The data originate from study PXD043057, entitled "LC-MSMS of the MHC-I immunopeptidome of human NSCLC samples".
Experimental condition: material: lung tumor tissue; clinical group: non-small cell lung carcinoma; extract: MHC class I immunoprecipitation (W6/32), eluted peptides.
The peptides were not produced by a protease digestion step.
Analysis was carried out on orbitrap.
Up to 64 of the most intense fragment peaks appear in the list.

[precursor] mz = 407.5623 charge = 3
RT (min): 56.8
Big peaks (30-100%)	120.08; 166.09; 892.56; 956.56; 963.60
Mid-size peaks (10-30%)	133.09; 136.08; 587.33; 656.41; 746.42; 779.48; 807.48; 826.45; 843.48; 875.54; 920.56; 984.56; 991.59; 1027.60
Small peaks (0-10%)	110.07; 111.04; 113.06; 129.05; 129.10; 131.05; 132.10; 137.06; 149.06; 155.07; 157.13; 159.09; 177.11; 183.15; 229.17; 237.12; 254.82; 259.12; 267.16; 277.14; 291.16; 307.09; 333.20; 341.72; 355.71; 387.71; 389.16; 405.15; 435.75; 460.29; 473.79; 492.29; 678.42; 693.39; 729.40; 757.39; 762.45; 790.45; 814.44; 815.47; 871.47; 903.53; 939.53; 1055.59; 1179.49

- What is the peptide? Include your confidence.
  KRRM[+15.9949]WPLAF (0.99)

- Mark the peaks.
  y1 (166.09), y2 (237.12), b5²⁺ (387.71), b6 (871.47), b7 (984.56), b8 (1055.59), b5-NH3 (757.39), b6-CH4SO (807.48), b7-CH4SO (920.56), b8-CH4SO (991.59), a6 (843.48), a7 (956.56), a8 (1027.60), imm(F) (120.08), imm(W) (159.09)

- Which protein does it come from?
  MICOS complex subunit MIC10 (MICOS10, Q5TGZ0), residues 37 to 45.